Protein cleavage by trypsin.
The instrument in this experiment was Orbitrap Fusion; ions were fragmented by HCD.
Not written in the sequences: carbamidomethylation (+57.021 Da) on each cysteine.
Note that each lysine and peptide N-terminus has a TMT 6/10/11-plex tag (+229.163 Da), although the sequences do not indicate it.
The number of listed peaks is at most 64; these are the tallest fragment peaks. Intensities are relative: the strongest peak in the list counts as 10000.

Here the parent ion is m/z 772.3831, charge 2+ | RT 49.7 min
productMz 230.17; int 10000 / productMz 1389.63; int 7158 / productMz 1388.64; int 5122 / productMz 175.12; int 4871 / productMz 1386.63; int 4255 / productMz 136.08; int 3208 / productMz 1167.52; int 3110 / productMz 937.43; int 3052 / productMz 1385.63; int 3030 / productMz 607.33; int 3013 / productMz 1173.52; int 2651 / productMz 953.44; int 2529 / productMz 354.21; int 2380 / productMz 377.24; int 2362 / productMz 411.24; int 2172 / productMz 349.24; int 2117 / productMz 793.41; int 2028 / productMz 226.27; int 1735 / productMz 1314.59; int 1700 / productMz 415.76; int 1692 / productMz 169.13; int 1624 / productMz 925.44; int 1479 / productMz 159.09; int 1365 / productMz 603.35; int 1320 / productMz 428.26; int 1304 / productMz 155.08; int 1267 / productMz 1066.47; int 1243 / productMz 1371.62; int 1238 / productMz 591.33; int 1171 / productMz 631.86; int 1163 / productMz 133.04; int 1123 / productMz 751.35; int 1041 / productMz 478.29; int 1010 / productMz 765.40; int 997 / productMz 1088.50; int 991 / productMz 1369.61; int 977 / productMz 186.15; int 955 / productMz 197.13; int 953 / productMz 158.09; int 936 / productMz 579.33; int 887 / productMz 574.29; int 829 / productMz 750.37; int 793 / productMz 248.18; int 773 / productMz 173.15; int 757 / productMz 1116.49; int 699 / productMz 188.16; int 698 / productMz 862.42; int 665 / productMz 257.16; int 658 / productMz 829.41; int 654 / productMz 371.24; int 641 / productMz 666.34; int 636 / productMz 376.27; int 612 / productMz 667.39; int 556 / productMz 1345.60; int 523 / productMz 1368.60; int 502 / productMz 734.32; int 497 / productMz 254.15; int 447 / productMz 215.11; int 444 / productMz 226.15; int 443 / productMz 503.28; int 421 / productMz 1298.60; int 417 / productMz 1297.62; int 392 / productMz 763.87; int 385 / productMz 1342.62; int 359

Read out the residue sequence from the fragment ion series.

With a charge of 2+, the precursor at m/z 772.3831 amounts to 1542.752 Da as a neutral molecule.

We read the y series from the C-terminus, starting from water plus a proton (19.018):
y1 175.12: +156.10 = R
y3 371.24: +196.12 = possibly P + V (order not shown)
y4 428.26: +57.02 = G
y5 591.33: +163.07 = Y
y6 751.35: +160.02 = C(+57.02)
y7 937.43: +186.08 = W
y8 1066.47: +129.04 = E
y9 1167.52: +101.05 = T
MH+ minus the last y ion: 376.24 = F with the terminal +229.16

b fragments, read from the N-terminus, starting with one proton (1.007):
b1 377.24: +376.23 = F with the terminal +229.16
b2 478.29: +101.05 = T
b3 607.33: +129.04 = E
b4 793.41: +186.08 = W
b5 953.44: +160.03 = C(+57.02)
b6 1116.49: +163.05 = Y
b7 1173.52: +57.03 = G
Whole peptide (MH+, less water) minus the last b ion: 352.23 = a gap, left open

Partial sequence: FTEWCYG[gap 196.12]R.

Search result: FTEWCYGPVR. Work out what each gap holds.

196.12 Da is PV, whose residues add up to 196.121.
Total: 1542.749 Da calculated, 1542.752 Da from the precursor.

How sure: 99%
Labelled peaks: 133.04 (imm. C(cam)), 136.08 (imm. Y), 155.08 (GP internal), 158.09 (y1-NH3), 159.09 (imm. W), 169.13 (PV-CO internal), 175.12 (y1), 197.13 (PV internal), 230.17 (tag ion), 254.15 (GPV internal), 257.16 (y2-NH3), 349.24 (a1), 354.21 (y3-NH3), 371.24 (y3), 377.24 (b1), 411.24 (y4-NH3), 428.26 (y4), 478.29 (b2), 574.29 (y5-NH3), 579.33 (a3), 591.33 (y5), 607.33 (b3), 734.32 (y6-NH3), 751.35 (y6), 763.87 (precursor-NH3++), 793.41 (b4), 925.44 (a5), 937.43 (y7), 953.44 (b5), 1066.47 (y8), 1088.50 (a6), 1116.49 (b6), 1167.52 (y9), 1173.52 (b7)